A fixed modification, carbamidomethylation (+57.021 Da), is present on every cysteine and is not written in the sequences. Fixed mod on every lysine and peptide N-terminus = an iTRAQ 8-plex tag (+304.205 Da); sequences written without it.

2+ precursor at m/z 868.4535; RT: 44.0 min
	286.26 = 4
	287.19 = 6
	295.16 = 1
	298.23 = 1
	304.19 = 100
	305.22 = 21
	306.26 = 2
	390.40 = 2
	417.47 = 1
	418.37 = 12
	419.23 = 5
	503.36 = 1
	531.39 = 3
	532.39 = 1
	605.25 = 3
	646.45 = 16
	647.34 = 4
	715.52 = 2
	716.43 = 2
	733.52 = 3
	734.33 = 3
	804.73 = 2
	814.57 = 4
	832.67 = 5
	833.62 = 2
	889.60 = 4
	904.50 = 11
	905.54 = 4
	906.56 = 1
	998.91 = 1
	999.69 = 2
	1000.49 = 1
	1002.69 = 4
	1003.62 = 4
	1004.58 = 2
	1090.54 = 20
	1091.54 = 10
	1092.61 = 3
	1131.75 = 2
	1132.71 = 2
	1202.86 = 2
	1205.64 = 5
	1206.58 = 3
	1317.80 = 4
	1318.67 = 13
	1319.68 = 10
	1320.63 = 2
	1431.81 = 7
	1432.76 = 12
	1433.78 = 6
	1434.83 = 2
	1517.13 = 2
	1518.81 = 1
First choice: ILDSVGIEADDER (confidence 99%)
PTMs: only the fixed ones
Molecular formula: C66[13C]7H122N19[15N]O28
Precursor error: -1.0 ppm
Cleavages seen: 11 of 12
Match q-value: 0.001
Residues whose order the peaks leave open: E12-R13
Assigned peaks: y2 at 304.19; y3 at 419.23; y5 at 605.25; y6 at 734.33; y8 at 904.50; y9 at 1003.62; y10 at 1090.54; y11 at 1205.64; y12 at 1318.67; b1 at 418.37; b2 at 531.39; b3 at 646.45; b4 at 733.52; b5 at 832.67; b6 at 889.60; b7 at 1002.69; b8 at 1131.75; b9 at 1202.86; b10 at 1317.80; b11 at 1432.76; y2-H2O at 286.26; y2-NH3 at 287.19; b4-H2O at 715.52; b5-H2O at 814.57; a1 at 390.40; b2 isotope at 532.39; b3 isotope at 647.34; b5 isotope at 833.62; y8 isotope at 905.54; y9 isotope at 1004.58; y10 isotope at 1091.54; b8 isotope at 1132.71; y11 isotope at 1206.58; y12 isotope at 1319.68; b11 isotope at 1433.78

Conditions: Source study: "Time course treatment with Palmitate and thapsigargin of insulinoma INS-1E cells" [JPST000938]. In terms of species, the sample is from Rattus rattus. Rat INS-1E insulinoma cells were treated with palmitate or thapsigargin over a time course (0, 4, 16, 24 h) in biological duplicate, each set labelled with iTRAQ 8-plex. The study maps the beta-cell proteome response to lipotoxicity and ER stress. Recorded for this sample: material: INS-1E insulinoma cells; strain: INS-1E. Cleavage enzyme: trypsin. Note that the data were acquired on LTQ Orbitrap Velos with CID fragmentation. Fragments were measured at unit resolution, so match them within 0.5 m/z.